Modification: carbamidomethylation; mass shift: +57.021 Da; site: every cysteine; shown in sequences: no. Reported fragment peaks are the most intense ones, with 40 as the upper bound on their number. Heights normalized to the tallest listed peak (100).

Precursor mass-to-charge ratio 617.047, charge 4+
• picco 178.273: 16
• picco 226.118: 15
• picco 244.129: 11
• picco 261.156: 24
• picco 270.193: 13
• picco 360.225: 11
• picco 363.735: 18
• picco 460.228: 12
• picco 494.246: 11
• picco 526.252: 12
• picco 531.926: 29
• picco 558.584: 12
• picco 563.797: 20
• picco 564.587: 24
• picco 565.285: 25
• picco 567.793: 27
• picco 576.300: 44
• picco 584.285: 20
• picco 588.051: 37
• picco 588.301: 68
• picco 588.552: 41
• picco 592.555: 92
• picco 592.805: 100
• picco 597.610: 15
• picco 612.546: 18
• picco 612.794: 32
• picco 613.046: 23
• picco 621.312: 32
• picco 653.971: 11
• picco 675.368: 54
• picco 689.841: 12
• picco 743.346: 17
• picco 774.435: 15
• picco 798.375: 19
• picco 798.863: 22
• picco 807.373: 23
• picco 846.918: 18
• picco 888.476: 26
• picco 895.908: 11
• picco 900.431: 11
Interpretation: RLS[Phospho]KTSVQEDDHTNVVSEVNK
Confidence in the match: 0.70
Not ruled out: RLSKT[Phospho]SVQEDDHTNVVSEVNK - 0.15; RLSKTS[Phospho]VQEDDHTNVVSEVNK - 0.15
Localization is not certain.
Precursor neutral mass: 2464.159 Da
Assigned peaks (best match):
• picco 178.273: 16 ?
• picco 226.118: 15 ?
• picco 244.129: 11 y2-NH3
• picco 261.156: 24 y2
• picco 270.193: 13 b2
• picco 360.225: 11 y3
• picco 363.735: 18 ?
• picco 460.228: 12 ?
• picco 494.246: 11 ?
• picco 526.252: 12 ?
• picco 531.926: 29 ?
• picco 558.584: 12 ?
• picco 563.797: 20 y10++
• picco 564.587: 24 b14+++
• picco 565.285: 25 b4
• picco 567.793: 27 ?
• picco 576.300: 44 y5
• picco 584.285: 20 ?
• picco 588.051: 37 ?
• picco 588.301: 68 ?
• picco 588.552: 41 ?
• picco 592.555: 92 p-H3PO4++++
• picco 592.805: 100 p-H3PO4++++ iso1
• picco 597.610: 15 b15+++
• picco 612.546: 18 p-H2O++++
• picco 612.794: 32 b10++
• picco 613.046: 23 ?
• picco 621.312: 32 y11++
• picco 653.971: 11 ?
• picco 675.368: 54 y6
• picco 689.841: 12 b12-H3PO4++
• picco 743.346: 17 y13++
• picco 774.435: 15 y7
• picco 798.375: 19 y14-H2O++
• picco 798.863: 22 y14-NH3++
• picco 807.373: 23 y14++
• picco 846.918: 18 b15-H3PO4++
• picco 888.476: 26 y8
• picco 895.908: 11 b15++
• picco 900.431: 11 y16++

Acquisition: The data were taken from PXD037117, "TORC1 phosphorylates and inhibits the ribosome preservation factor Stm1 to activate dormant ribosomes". The study covers Saccharomyces cerevisiae and Homo sapiens. Experimental condition: extract: phosphopeptides (Fe(III)-IMAC enrichment). What were the spectra measured on? Orbitrap Fusion Lumos.